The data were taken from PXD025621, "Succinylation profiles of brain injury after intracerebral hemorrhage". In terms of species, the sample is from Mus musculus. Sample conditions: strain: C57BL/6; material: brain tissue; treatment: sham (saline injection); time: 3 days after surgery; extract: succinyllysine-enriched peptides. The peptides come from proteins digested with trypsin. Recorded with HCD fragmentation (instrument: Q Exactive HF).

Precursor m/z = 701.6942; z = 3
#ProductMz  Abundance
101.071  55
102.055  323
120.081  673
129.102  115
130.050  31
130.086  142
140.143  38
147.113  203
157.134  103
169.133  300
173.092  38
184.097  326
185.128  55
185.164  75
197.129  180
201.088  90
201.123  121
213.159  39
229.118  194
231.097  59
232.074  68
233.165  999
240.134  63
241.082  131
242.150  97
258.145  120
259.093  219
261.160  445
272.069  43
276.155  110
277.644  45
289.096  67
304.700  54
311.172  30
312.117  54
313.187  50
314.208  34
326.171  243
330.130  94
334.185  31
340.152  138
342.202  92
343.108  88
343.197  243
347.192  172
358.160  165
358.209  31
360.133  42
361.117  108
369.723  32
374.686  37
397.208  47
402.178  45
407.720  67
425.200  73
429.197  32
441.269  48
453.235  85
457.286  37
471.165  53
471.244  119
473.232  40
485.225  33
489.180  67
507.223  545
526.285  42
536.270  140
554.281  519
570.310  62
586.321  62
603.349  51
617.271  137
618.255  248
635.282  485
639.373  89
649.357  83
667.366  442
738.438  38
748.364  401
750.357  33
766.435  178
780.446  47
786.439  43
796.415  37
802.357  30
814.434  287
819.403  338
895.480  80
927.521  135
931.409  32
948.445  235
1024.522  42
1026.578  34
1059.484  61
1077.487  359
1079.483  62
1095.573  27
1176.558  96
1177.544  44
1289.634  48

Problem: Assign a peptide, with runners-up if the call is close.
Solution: IFPVEK(succ)LVEEAIQC(cam)AEK (confidence 99%)

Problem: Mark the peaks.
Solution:
m/z 233.165: a2+
m/z 120.081: Imm-F
m/z 507.223: y4+
m/z 554.281: internal PVEK(succ)
m/z 635.282: y5+
m/z 261.160: b2+
m/z 667.366: internal PVEK(succ)L
m/z 748.364: y6+
m/z 1077.487: y9+
m/z 819.403: y7+
m/z 102.055: Imm-E
m/z 169.133: internal PV-CO
m/z 814.434: b6+
m/z 618.255: y5-NH3+
m/z 326.171: internal PVE
m/z 948.445: y8+
m/z 259.093: internal EE
m/z 147.113: y1+
m/z 229.118: internal VE
m/z 197.129: internal PV
m/z 766.435: internal PVEK(succ)LV
m/z 347.192: y3+
m/z 358.160: internal EK(succ)
m/z 130.086: y1-NH3+
m/z 340.152: internal EK(succ)-H2O
m/z 617.271: y5-H2O+
m/z 927.521: b7+
m/z 241.082: internal EE-H2O
m/z 201.123: internal VE-CO
m/z 258.145: y2-H2O+
m/z 471.244: internal EK(succ)L
m/z 129.102: y1-H2O+
m/z 276.155: y2+
m/z 361.117: internal C(cam)AE
m/z 157.134: internal AI-CO
m/z 242.150: internal IQ
m/z 1176.558: y10+
m/z 330.130: internal EEA
m/z 342.202: internal K(succ)L
m/z 201.088: internal EA
m/z 343.108: internal C(cam)AE-H2O
m/z 453.235: internal EK(succ)L-H2O
m/z 185.164: internal LV-CO
m/z 232.074: internal C(cam)A
m/z 289.096: internal QC(cam)
m/z 407.720: b6++
m/z 570.310: internal VEK(succ)L
m/z 586.321: b5+
m/z 1059.484: y9-H2O+
m/z 231.097: internal EE-CO
m/z 101.071: Imm-Q
m/z 185.128: internal AI
m/z 312.117: internal EEA-H2O
m/z 313.187: internal AIQ
m/z 1289.634: y11+
m/z 441.269: internal K(succ)LV
m/z 402.178: internal IQC(cam)
m/z 786.439: a6+
m/z 360.133: internal QC(cam)A
m/z 213.159: internal LV
m/z 173.092: internal EA-CO
m/z 457.286: b4+
m/z 374.686: y6++
m/z 314.208: internal K(succ)L-CO
m/z 1026.578: b8+
m/z 429.197: internal VEEA
m/z 358.209: b3+

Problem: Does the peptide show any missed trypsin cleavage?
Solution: The peptide contains none.